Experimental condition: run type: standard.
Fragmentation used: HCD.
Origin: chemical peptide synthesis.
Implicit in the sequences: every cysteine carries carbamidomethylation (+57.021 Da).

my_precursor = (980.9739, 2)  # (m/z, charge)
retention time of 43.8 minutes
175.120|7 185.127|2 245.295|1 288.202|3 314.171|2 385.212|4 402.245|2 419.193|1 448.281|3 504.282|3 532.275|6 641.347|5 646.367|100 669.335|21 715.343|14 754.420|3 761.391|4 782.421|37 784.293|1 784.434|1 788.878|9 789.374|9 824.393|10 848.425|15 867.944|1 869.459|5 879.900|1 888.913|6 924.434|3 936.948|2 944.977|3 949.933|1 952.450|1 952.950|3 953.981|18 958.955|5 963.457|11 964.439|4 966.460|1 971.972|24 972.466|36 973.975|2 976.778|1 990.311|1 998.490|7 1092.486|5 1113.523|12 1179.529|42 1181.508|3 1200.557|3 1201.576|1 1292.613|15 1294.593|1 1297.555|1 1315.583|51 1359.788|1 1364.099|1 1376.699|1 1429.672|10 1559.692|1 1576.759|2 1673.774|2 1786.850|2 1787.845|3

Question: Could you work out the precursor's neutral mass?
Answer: Computed: 1959.933 Da. Method: (m/z − 1.00728) × 2.

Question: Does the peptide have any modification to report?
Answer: No modifications to list.

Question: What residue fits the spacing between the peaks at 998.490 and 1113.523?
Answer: The residue matching the gap of 115.033 is aspartate (D), residue mass 115.027.

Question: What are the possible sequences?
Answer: LAEAFHISEDSDPFNIR, near certain, 99%

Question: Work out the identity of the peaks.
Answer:
- y1, 175.120
- b2, 185.127
- y2, 288.202
- b3, 314.171
- b4, 385.212
- y3, 402.245
- internal AEAF, 419.193
- a5, 504.282
- b5, 532.275
- y5, 646.367
- b6, 669.335
- y12++, 715.343
- a7, 754.420
- y6, 761.391
- b7, 782.421
- y13++, 788.878
- y13++ iso1, 789.374
- y14++, 824.393
- y7, 848.425
- b8, 869.459
- y15-H2O++, 879.900
- y15++, 888.913
- y16++, 924.434
- y8, 963.457
- precursor-H2O++, 971.972
- precursor-NH3++, 972.466
- b9, 998.490
- y9, 1092.486
- b10, 1113.523
- y10, 1179.529
- b11, 1200.557
- y11, 1292.613
- b12-H2O, 1297.555
- b12, 1315.583
- y12, 1429.672
- b14, 1559.692
- y13, 1576.759
- b15, 1673.774
- b16, 1786.850
- b16 iso1, 1787.845

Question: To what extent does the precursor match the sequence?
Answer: The theoretical value, m/z 980.9736, yields a relative error of +0.3 ppm.

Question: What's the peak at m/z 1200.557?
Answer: At m/z 1200.557 the ion is b11, which denotes the first 11 residues (LAEAFHISEDS), charge 1+.

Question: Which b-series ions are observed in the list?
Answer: b2, b3, b4, b5, b6, b7, b8, b9, b10, b11, b12, b14, b15 and b16.

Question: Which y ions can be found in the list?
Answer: y1, y2, y3, y5, y6, y7, y8, y9, y10, y11, y12, y13, y14, y15 and y16.